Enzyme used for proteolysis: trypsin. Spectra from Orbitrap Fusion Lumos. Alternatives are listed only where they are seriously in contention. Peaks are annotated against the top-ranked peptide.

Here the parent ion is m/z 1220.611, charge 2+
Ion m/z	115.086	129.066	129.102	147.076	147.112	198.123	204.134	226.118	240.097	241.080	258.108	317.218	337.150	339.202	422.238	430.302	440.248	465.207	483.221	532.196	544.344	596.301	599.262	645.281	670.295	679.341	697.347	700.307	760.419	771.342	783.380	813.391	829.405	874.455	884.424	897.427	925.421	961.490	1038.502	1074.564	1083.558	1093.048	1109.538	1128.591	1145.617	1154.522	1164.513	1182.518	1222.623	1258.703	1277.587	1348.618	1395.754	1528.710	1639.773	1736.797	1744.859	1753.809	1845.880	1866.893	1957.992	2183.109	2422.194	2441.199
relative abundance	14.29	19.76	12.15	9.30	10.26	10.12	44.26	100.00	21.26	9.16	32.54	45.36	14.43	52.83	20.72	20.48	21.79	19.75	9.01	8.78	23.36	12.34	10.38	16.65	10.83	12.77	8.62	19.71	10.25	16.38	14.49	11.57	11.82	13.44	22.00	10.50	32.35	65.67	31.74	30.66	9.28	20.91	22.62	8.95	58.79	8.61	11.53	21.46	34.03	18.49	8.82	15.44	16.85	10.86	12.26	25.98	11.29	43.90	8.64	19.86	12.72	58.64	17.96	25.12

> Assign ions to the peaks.
y1-H2O = 129.102, y1 = 147.112, int. QP-CO = 198.123, y2 = 204.134, int. QP = 226.118, b2-H2O = 240.097, b2-NH3 = 241.080, b2 = 258.108, y3 = 317.218, b3-H2O = 337.150, int. PQL = 339.202, y4 = 430.302, int. PQLT = 440.248, b4-H2O = 465.207, b4 = 483.221, y5 = 544.344, b5 = 596.301, b6-H2O = 679.341, b6 = 697.347, y7 = 760.419, y8 = 874.455, b16(2+) = 884.424, y9 = 961.490, y10 = 1074.564, y20-NH3(2+) = 1083.558, y11-NH3 = 1128.591, y11 = 1145.617, a10 = 1154.522, b10-H2O = 1164.513, b10 = 1182.518, y12 = 1258.703, b11-H2O = 1277.587, b12-H2O = 1348.618, y13 = 1395.754, y18 = 1957.992, y20 = 2183.109

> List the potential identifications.
1. EQPQLTSTC(cam)HIAISNSENLLGK (confidence 99%)

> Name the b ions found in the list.
b2, b4, b5, b6, b10 and b16.